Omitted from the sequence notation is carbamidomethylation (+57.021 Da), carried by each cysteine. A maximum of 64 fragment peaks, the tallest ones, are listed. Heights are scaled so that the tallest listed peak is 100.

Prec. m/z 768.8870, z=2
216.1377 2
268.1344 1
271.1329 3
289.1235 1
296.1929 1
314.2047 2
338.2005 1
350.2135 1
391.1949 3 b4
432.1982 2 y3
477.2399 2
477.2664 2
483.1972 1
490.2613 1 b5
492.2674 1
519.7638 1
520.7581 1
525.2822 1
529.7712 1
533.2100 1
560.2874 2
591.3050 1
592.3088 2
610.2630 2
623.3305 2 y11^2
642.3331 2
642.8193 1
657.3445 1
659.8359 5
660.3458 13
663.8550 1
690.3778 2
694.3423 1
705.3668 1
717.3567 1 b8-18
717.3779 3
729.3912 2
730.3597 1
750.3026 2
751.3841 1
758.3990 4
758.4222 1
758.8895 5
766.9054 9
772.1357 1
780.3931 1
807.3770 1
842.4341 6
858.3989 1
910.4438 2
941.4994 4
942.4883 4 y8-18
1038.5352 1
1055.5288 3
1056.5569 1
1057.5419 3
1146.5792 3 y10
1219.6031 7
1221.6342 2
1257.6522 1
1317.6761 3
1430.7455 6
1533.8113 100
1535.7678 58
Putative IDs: {"GAYVVSTGEKLPCR": "90%"}
Molecular formula: C66H109N19O21S
Theoretical neutral mass: 1535.7766 Da
Precursor mass error: -11.2 ppm
Share of listed intensity explained: 5%
Backbone bonds with an ion: 4 of 13
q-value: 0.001
Stretches of unproven order: G1-Y3, S6-L11, P12-R14

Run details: The digestion used trypsin.